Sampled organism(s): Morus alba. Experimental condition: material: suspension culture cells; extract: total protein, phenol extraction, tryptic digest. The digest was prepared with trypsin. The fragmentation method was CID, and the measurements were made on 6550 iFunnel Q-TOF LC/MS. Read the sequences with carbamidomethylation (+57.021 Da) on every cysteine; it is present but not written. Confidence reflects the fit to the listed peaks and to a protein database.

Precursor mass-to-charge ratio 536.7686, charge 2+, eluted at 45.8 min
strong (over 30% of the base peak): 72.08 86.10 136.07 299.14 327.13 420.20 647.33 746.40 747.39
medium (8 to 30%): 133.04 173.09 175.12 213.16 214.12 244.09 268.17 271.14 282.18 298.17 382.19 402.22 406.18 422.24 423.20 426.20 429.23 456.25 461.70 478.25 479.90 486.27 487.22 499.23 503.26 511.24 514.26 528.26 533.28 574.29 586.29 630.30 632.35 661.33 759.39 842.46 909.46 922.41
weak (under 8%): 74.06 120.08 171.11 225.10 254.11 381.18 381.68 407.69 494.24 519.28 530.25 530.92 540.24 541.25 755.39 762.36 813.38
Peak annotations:
ion	m/z
y1 +R	175.12
y3 +MN	420.20
y4 +L	533.28
y5 +N	647.33
y6 +V	746.40
y7 +Y	909.46
b2 +YY	327.13
b3 +V	426.20
b4 +N	540.24
y5-NH3	630.30
a2	299.14
internal-VN	214.12
imm. V	72.08
imm. L/I	86.10
imm. Y	136.07
Suggested sequence: YYVNLMNR [0.99]
PTMs: none
Elemental formula: C48H73N13O13S
Calculated mass: 1071.5172 Da
Bonds covered: 6 of 7
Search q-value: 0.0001
Order not shown by the fragments: M6-N7